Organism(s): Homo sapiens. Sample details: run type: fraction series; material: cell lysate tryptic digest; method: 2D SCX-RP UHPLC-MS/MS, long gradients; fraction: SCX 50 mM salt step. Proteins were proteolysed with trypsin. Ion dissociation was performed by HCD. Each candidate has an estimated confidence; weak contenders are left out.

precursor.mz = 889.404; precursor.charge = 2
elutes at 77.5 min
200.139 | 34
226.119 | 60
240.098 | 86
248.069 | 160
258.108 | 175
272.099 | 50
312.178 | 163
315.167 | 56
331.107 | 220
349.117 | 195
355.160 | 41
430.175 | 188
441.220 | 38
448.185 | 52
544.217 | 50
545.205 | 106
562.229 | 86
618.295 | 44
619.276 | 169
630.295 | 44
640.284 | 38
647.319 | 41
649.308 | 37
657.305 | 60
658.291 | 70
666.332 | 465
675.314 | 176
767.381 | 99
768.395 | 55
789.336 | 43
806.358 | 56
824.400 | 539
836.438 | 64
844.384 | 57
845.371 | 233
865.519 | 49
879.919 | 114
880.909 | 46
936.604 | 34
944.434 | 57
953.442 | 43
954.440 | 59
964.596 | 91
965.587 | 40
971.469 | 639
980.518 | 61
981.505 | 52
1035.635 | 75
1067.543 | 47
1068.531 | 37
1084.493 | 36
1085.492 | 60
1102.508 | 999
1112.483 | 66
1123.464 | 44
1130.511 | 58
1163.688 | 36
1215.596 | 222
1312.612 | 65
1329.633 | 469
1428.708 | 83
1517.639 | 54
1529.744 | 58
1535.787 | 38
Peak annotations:
312.178 → y2 +HR
441.220 → y3 +E
666.332 → y5 +PQ
767.381 → y6 +T
824.400 → y7 +G
971.469 → y8 +F
1102.508 → y9 +M
1215.596 → y10 +I
1329.633 → y11 +N
1428.708 → y12 +V
1529.744 → y13 +T
248.069 → b2 +SC[Carbamidomethyl]
349.117 → b3 +T
448.185 → b4 +V
562.229 → b5 +N
675.314 → b6 +I
806.358 → b7 +M
649.308 → y5-NH3
954.440 → y8-NH3
1084.493 → y9-H2O
1085.492 → y9-NH3
1312.612 → y11-NH3
331.107 → b3-H2O
430.175 → b4-H2O
544.217 → b5-H2O
545.205 → b5-NH3
657.305 → b6-H2O
658.291 → b6-NH3
647.319 → a6
226.119 → internal PQ
240.098 → internal QE-H2O
258.108 → internal QE
315.167 → internal TVN
355.160 → internal PQE
Match: SC[Carbamidomethyl]TVNIMFGTPQEHR as its M+1 isotope (90%)
Mods: carbamidomethylation on C2
Matched intensity: 76%
Species: Homo sapiens
Precursor neutral mass: 1776.793 Da (M+1 peak)